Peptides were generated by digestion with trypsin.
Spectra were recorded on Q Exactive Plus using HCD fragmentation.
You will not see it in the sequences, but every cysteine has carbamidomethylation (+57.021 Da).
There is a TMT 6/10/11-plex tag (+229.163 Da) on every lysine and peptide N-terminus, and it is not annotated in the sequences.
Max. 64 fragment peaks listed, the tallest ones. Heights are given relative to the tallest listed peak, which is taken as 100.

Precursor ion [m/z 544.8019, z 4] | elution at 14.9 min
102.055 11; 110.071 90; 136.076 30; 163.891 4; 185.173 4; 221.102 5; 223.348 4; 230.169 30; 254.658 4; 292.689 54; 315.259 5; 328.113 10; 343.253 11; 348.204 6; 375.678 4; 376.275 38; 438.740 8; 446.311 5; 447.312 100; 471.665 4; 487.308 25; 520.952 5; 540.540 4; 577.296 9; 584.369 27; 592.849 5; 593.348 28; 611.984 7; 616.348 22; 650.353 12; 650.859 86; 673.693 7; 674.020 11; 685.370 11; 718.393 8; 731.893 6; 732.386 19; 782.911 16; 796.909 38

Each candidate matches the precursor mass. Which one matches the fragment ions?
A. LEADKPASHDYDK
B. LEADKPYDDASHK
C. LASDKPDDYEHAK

C, namely LASDKPDDYEHAK.

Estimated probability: 0.99
Assignments:
376.28 → y1
447.31 → y2
584.37 → y3
292.69 → y3++
438.74 → y5++
520.95 → y9+++
611.98 → y12+++
343.25 → b1
616.35 → b4
487.31 → b5++
593.35 → b7++
650.86 → b8++
732.39 → b9++
796.91 → b10++
577.30 → b11+++
348.20 → y4-H2O++
315.26 → a1
540.54 → p-NH3++++
328.11 → int(PDD)
685.37 → int(DKPD)
102.06 → imm. E
110.07 → imm. H
136.08 → imm. Y
230.17 → cleaved tag